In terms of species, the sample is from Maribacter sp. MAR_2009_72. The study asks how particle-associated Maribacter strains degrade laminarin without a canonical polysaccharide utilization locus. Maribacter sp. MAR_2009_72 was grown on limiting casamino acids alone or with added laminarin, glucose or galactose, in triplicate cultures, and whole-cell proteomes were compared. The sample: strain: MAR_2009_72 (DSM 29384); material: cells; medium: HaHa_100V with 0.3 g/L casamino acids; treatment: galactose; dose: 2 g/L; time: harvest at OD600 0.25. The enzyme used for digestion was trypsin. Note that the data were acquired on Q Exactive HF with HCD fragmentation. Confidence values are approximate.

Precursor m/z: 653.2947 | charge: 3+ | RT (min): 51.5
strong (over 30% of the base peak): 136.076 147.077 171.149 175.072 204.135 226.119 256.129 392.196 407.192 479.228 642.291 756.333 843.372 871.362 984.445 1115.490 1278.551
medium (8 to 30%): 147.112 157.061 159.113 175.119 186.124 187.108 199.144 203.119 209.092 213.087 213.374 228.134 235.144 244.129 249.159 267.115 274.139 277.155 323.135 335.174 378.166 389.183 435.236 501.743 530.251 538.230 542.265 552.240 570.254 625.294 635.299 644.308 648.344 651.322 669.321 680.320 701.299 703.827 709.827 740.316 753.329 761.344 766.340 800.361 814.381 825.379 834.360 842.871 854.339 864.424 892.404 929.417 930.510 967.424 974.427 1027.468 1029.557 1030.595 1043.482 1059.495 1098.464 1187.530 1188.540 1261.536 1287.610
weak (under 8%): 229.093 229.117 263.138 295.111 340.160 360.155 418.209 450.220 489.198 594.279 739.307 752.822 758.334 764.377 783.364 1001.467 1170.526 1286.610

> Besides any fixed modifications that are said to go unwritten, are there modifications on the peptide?
No reportable modification.

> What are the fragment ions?
147.112 y1 +K
204.135 y2 +G
335.174 y3 +M
392.196 y4 +G
479.228 y5 +S
642.291 y6 +Y
756.333 y7 +N
871.362 y8 +D
984.445 y9 +L
1115.490 y10 +M
1278.551 y11 +Y
703.827 y12^2+ +K
761.344 y13^2+ +D
842.871 y14^2+ +Y
892.404 y15^2+ +V
175.072 b2 +SS
274.139 b3 +V
680.320 b6 +YDK
974.427 b8 +YM
186.124 y2-H2O
187.108 y2-NH3
739.307 y7-NH3
854.339 y8-NH3
967.424 y9-NH3
1098.464 y10-NH3
1261.536 y11-NH3
752.822 y13-NH3^2+
834.360 y14-NH3^2+
157.061 b2-H2O
256.129 b3-H2O
825.379 b7-H2O
147.077 a2
229.117 LD internal
235.144 VY-CO internal
244.129 DK internal
263.138 VY internal
267.115 YM-CO internal
295.111 YM internal
378.166 VYD internal
407.192 YDK internal
538.230 DKYM internal
570.254 YDKY internal
136.076 imm(Y)
753.329 y13-NH3^2+ isotope
843.372 y14^2+ isotope

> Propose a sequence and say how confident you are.
SSVYDKYMLDNYSGMGK [very strong, 99%]
Looks chimeric with: VVNNKPDFEFMVEGHTDNVPYR, charge 4, m/z 652.56; its peaks: y1 175.119, b2 199.144, y3 435.236, y5 648.344, y7 864.424, y11 1286.610